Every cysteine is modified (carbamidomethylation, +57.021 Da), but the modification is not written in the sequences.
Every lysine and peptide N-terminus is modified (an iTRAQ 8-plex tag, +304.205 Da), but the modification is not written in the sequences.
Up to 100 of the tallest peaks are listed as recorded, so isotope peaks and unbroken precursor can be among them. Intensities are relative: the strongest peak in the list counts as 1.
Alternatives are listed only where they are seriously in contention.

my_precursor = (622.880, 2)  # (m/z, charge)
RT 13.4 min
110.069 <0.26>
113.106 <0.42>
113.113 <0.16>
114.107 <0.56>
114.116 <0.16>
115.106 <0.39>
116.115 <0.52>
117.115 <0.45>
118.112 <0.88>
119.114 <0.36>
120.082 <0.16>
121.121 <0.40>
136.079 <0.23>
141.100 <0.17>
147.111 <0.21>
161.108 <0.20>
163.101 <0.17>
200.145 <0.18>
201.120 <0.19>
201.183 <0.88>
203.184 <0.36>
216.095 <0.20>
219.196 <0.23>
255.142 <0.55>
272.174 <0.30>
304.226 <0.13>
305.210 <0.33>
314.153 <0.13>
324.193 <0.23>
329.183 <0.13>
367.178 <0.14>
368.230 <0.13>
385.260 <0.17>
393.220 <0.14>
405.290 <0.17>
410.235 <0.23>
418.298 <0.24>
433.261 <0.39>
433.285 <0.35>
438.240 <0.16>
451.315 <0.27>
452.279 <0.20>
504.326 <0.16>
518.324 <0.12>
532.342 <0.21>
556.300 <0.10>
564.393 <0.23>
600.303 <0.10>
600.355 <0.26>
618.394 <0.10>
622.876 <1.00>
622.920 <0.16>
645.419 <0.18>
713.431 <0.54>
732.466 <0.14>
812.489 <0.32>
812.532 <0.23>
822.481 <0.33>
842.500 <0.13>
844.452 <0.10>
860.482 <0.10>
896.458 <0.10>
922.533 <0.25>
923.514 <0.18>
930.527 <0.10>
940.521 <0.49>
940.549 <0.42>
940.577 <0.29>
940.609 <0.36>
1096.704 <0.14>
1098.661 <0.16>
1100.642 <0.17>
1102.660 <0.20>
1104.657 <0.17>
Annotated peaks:
  272.174 y2 +PR
  385.260 y3 +L
  600.355 y5 +SQ
  713.431 y6 +I
  812.489 y7 +V
  532.342 b2 +QV
  645.419 b3 +I
  732.466 b4 +S
  255.142 y2-17
  368.230 y3-17
  842.500 b5-18
  329.183 internal ISQ
  113.106 reporter ion
  113.113 reporter ion
  114.107 reporter ion
  114.116 reporter ion
  115.106 reporter ion
  116.115 reporter ion
  117.115 reporter ion
  118.112 reporter ion
  119.114 reporter ion
  121.121 reporter ion
Peptide call: QVISQLPR (prob. 0.99)
PTMs: only the fixed ones; Calculated monoisotopic mass: 1243.7555 Da; Explained intensity: 37%; Backbone bonds with an ion: 6 of 7; Protein: Inositol polyphosphate 5-phosphatase OCRL (Ocrl, D3ZGS3); Location: 824-831; Taxon: Rattus norvegicus; Observed mass: 1243.745 Da; Order taken from the database: P7-R8

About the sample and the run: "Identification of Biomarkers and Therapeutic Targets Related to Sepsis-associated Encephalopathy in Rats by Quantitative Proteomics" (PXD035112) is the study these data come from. The sample was obtained from Rattus norvegicus. Whole brains (3 pooled per tube) lysed in SDS buffer, reduced, alkylated, trypsin digested, iTRAQ 8-plex labelled, high-pH reversed-phase fractionated into 12 fractions, nano-LC C18 with data-dependent acquisition on a TripleTOF 5600. The proteins had been digested by trypsin. The measurements were made on TripleTOF 5600.